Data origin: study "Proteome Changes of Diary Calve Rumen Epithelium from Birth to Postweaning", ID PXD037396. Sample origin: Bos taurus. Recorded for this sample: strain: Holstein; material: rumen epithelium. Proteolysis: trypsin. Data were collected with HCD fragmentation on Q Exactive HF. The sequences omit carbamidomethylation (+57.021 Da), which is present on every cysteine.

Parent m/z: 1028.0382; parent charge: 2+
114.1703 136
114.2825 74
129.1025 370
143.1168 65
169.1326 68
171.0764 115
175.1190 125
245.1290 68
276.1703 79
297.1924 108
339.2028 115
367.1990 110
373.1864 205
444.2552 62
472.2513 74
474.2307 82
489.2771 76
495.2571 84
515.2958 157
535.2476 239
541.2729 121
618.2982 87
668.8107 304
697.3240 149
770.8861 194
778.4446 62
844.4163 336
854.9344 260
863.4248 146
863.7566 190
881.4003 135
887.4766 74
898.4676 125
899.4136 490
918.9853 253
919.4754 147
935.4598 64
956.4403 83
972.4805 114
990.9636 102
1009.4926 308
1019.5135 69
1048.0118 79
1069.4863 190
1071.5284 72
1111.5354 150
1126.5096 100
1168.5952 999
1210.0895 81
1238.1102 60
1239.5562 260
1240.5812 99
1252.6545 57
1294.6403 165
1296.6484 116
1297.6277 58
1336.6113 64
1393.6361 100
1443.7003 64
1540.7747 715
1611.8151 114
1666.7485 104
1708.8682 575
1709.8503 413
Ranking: {"AFKPAPFQPVQPEESQVR": 0.99}
Modified residues: none; Elemental formula: C94H143N25O27; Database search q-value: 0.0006; Organism: Bos taurus; Measured neutral mass: 2054.062 Da; Specificity: one end was not made by the enzyme
Fragment assignments: 175.1190 y(1); 245.1290 int PF; 276.1703 int FK; 297.1924 int KPA; 373.1864 int PFQ; 444.2552 b(4); 472.2513 y(4)-17; 489.2771 y(4); 515.2958 b(5); 541.2729 int PAPFQ; 770.8861 y(13)^2; 844.4163 y(7); 854.9344 y(15)^2; 887.4766 b(8); 918.9853 y(16)^2; 972.4805 y(8); 1019.5135 precursor-17^2; 1071.5284 y(9); 1168.5952 y(10); 1296.6484 y(11); 1443.7003 y(12); 1540.7747 y(13); 1611.8151 y(14); 1708.8682 y(15)